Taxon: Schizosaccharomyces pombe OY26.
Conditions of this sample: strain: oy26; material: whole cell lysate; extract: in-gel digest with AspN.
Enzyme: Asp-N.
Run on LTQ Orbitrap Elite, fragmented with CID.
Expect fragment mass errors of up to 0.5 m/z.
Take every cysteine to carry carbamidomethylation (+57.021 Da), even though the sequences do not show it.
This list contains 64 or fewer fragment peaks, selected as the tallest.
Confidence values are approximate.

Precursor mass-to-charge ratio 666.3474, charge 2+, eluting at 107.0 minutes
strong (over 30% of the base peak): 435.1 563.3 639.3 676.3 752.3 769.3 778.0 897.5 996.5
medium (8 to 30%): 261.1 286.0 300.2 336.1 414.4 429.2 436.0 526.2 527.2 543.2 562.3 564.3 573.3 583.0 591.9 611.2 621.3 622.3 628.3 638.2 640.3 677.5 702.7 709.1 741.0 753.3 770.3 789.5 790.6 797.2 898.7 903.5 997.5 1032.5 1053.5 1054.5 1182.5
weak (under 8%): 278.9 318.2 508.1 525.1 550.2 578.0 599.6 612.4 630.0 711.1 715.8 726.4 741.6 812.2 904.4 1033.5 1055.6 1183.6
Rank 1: DAIENILKVGEM, probability 99%
Formula: C57H98N14O20S; Theoretical neutral mass: 1330.6803 Da; Backbone bonds with an ion: 10 of 11; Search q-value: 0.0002; Source protein: Importin subunit alpha-2 (imp1, O94374); Residues: 441-452; Species: Schizosaccharomyces pombe; Measured neutral mass: 1330.680 Da; Order not fixed by the main ion series: D1-A2
What each peak is: 261.1 y2-H2O | 278.9 y2 | 300.2 b3 | 336.1 y3 | 429.2 b4 | 435.1 y4 | 436.0 y4 isotope | 525.1 b5-H2O | 526.2 b5-NH3 | 527.2 b10++ | 543.2 b5 | 563.3 y5 | 564.3 y5 isotope | 573.3 y10++ | 591.9 b11++ | 628.3 a6 | 638.2 b6-H2O | 639.3 b6-NH3 | 640.3 b6-NH3 isotope | 676.3 y6 | 752.3 b7-NH3 | 753.3 b7-NH3 isotope | 769.3 b7 | 770.3 b7 isotope | 789.5 y7 | 790.6 y7 isotope | 897.5 b8 | 903.5 y8 | 904.4 y8 isotope | 996.5 b9 | 997.5 b9 isotope | 1032.5 y9 | 1033.5 y9 isotope | 1053.5 b10 | 1182.5 b11 | 1183.6 b11 isotope